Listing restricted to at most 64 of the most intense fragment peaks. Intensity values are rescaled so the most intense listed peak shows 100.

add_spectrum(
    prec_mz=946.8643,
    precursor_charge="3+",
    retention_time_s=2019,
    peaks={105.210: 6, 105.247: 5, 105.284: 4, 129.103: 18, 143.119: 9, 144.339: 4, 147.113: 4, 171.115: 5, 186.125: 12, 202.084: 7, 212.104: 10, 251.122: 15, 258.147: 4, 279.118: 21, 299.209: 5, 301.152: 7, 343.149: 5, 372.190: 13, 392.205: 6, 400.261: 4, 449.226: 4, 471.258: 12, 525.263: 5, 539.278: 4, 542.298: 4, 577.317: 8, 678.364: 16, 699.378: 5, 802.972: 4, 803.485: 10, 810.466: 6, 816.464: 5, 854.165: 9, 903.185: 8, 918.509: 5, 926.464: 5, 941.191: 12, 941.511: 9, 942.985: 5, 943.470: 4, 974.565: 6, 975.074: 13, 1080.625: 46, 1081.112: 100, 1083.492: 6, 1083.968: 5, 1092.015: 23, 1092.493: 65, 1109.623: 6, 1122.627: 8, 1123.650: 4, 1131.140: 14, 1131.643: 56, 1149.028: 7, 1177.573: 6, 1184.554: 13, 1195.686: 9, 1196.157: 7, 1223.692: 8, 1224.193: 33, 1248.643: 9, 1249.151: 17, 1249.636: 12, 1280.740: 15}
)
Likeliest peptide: unassigned

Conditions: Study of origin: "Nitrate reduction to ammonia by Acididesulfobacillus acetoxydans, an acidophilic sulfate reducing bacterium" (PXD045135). Organism: Acididesulfobacillus acetoxydans. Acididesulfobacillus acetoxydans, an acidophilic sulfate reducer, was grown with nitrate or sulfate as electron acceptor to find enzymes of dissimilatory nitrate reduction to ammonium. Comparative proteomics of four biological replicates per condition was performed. Experimental condition: strain: DSM 29876; material: cells; medium: anoxic basal medium with glycerol and yeast extract; time: mid-exponential phase; treatment: nitrate as electron acceptor (20 mM nitrate). The digestion used trypsin. Fragmentation: HCD; instrument: Orbitrap Exploris 480.